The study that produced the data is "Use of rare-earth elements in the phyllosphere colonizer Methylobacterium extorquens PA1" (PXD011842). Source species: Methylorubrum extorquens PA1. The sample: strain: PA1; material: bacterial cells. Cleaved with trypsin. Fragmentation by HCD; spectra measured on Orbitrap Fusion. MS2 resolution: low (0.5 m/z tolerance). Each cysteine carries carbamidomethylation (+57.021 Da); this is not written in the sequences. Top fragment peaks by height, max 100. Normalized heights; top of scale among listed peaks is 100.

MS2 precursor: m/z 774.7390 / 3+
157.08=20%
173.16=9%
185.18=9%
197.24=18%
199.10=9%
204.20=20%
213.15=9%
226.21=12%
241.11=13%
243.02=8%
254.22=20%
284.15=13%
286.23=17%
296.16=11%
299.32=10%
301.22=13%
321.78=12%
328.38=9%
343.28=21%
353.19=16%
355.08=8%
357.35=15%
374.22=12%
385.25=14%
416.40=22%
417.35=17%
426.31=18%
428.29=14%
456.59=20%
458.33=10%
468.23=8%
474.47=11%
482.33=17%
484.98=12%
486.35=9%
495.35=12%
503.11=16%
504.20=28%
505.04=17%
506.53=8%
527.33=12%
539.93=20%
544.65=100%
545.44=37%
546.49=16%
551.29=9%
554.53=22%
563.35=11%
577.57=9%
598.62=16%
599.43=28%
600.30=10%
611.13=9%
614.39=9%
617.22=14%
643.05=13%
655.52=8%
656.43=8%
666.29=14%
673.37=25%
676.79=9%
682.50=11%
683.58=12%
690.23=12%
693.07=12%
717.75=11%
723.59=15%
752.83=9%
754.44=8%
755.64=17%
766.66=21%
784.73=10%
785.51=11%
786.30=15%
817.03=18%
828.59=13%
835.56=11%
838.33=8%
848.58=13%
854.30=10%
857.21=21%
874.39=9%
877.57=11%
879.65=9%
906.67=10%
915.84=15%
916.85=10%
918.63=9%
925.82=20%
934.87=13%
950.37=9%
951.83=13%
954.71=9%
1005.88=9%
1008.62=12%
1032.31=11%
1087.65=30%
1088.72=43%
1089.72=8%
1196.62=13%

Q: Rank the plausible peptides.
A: NKVLAEVPVGVEPEGMGLSPDGK
P(correct): 99%

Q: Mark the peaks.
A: y11^2 = 544.65, b22^2 = 1088.72, y11 = 1087.65, y7 = 673.37, y4 = 416.40, y2 = 204.20, y19^2 = 934.87, b2-NH3 = 226.21, b17^2 = 854.30, b7 = 754.44

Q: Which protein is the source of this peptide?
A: 40-residue YVTN family beta-propeller repeat protein (Q8GEK5), residues 132 to 154 (other genes whose proteins hold it: 2).